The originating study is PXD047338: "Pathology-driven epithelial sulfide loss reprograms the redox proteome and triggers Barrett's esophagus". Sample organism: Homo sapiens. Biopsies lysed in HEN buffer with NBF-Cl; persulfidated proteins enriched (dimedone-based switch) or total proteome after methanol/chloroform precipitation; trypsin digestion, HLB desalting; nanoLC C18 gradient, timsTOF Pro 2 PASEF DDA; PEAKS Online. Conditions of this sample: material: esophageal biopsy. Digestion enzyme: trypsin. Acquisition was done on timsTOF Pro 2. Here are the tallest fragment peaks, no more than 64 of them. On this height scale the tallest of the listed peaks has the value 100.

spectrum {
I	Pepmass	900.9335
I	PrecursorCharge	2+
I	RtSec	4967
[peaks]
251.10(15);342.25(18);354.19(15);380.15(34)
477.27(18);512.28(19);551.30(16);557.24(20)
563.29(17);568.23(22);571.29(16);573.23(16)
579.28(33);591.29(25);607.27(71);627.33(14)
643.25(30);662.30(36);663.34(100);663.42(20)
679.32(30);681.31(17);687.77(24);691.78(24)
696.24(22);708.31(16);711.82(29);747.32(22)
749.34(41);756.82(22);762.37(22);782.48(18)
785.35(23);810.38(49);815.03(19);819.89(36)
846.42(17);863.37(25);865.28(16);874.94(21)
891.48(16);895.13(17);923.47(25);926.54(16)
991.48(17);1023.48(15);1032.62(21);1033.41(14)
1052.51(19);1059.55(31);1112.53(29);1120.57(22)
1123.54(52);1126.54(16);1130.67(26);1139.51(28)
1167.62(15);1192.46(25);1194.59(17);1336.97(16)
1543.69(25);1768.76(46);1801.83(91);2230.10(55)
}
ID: SYENLAAEIM[+15.9949]PVEYR
Reliability: secure, 99%
Alternatives: n/a
Modifications: oxidation on M10; Formula: C79H121N19O27S; Mass error: +6.9 ppm; Share of listed intensity explained: 30%; Cleavages seen: 8 of 14; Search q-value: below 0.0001; Protein: Protein Hook homolog 1 (HOOK1, Q9UJC3); Position in protein: 450-464; Precursor neutral mass: 1799.852 Da; Residues whose order the peaks leave open: S1-Y2, N4-L5, P11-R15
Fragment ions: 663.34 y5, 607.27 b5, 1123.54 y9, 810.38 y6, 749.34 b7, 380.15 b3, 579.28 a5, 1059.55 y9-64, 923.47 y7, 1052.51 y8, 991.48 b9, 1194.59 y10, 251.10 b2